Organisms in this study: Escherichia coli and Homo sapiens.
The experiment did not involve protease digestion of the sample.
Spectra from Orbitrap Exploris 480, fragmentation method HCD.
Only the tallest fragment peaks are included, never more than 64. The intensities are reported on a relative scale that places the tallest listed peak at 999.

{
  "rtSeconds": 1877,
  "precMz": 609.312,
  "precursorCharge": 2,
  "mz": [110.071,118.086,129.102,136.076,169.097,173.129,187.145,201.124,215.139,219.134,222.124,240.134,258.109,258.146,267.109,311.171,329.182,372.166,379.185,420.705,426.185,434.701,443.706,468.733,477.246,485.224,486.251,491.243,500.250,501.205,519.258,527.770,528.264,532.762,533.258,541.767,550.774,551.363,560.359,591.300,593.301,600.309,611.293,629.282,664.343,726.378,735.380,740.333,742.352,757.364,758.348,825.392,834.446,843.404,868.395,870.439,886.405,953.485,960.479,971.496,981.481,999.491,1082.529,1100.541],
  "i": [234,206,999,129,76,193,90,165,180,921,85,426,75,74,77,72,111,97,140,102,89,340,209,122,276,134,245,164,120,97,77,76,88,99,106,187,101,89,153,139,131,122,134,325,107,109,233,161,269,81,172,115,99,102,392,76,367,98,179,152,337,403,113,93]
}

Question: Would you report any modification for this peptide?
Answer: No modifications to list.

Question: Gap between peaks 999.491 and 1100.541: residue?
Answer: A difference of 101.050 is observed; it matches threonine (T), residue mass 101.048.

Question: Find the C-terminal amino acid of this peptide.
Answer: That is valine (V).

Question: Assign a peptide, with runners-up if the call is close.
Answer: EKAYHEQLTV (0.99)

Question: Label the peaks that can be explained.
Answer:
- 110.071: immonium H
- 118.086: y1
- 136.076: immonium Y
- 187.145: LT-CO internal
- 201.124: y2-H2O
- 215.139: LT internal
- 219.134: y2
- 240.134: b2-H2O
- 258.109: EQ internal
- 258.146: b2
- 267.109: HE internal
- 311.171: b3-H2O
- 329.182: b3
- 372.166: AYH internal
- 434.701: b7-H2O 2+
- 443.706: b7 2+
- 491.243: b8-H2O 2+
- 500.250: b8 2+
- 541.767: b9-H2O 2+
- 550.774: b9 2+
- 600.309: parent-H2O 2+
- 611.293: b5-H2O
- 726.378: y6
- 740.333: b6-H2O
- 758.348: b6
- 868.395: b7-H2O
- 886.405: b7
- 960.479: y8
- 971.496: a8
- 981.481: b8-H2O
- 999.491: b8
- 1082.529: b9-H2O
- 1100.541: b9

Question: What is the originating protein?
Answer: Tubulin alpha-1C chain (TUBA1C, Q9BQE3, Homo sapiens), residues 279 to 288.

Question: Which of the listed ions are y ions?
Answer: y1, y2, y6 and y8.

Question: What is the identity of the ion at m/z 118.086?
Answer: The peak at m/z 118.086 is the ion y1, which here means the last residue (V), charge 1+.